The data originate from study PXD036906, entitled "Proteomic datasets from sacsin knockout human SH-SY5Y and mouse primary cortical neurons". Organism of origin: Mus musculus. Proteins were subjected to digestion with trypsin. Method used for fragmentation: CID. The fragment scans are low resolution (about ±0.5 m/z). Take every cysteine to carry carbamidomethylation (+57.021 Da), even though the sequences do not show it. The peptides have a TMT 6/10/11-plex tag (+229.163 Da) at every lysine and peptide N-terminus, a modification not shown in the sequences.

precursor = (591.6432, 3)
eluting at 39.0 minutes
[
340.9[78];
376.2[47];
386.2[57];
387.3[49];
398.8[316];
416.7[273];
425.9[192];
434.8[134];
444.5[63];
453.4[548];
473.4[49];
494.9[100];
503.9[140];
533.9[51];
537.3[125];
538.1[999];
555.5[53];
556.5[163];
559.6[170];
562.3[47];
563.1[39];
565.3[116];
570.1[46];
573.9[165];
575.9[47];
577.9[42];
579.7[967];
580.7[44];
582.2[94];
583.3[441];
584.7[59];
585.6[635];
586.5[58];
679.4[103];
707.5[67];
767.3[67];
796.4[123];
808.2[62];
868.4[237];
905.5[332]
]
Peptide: HSEPSTPTQYGALR, confident
PTMs: only the fixed ones; Calculated monoisotopic mass: 1771.9056 Da; Error: +1.2 ppm; Intensity explained: 42%; Cleavages seen: 6 of 13; From protein: Disks large-associated protein 2 (Dlgap2, Q8BJ42); Location: 810-823; Species: Mus musculus; Order not fixed by the main ion series: H1-E3, P4-S5, Q9-Y10, G11-R14
Annotated peaks: b6++ at 434.8; y8++ at 453.4; y9-H2O++ at 494.9; y9++ at 503.9; b8++ at 533.9; y5-NH3 at 562.3; b3-H2O at 565.3; b3 at 583.3; p-H2O+++ at 585.6; b10++ at 679.4; y6 at 707.5; b5 at 767.3; y7 at 808.2; b6 at 868.4; y8 at 905.5